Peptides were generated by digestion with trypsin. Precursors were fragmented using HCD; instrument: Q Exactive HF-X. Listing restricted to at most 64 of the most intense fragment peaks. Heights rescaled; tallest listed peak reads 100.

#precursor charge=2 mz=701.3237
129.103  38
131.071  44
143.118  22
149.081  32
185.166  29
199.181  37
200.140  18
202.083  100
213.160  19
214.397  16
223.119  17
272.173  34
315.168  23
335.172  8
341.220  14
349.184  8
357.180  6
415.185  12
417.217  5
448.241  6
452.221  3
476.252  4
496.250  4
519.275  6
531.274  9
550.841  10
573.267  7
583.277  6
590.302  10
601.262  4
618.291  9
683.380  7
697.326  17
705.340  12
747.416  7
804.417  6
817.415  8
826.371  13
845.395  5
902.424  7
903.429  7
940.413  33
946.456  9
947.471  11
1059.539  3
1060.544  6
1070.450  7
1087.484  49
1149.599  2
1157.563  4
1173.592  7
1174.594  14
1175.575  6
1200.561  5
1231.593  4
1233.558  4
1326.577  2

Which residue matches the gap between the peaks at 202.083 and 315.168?
The observed gap, 113.085, agrees with the residue mass of leucine or isoleucine (L/I), 113.084.

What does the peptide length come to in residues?
12 residues.

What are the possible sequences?
SNIFNENSFSSR (99%)

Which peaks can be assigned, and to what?
202.083 (b2), 315.168 (b3), 349.184 (y3), 496.250 (y4), 697.326 (y6), 826.371 (y7), 940.413 (y8), 1070.450 (y9-NH3), 1087.484 (y9), 1200.561 (y10)

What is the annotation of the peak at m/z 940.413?
mz=940.413; ion=y8; description=the last 8 residues (NENSFSSR), charge 1+

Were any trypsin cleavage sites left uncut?
Count: 0.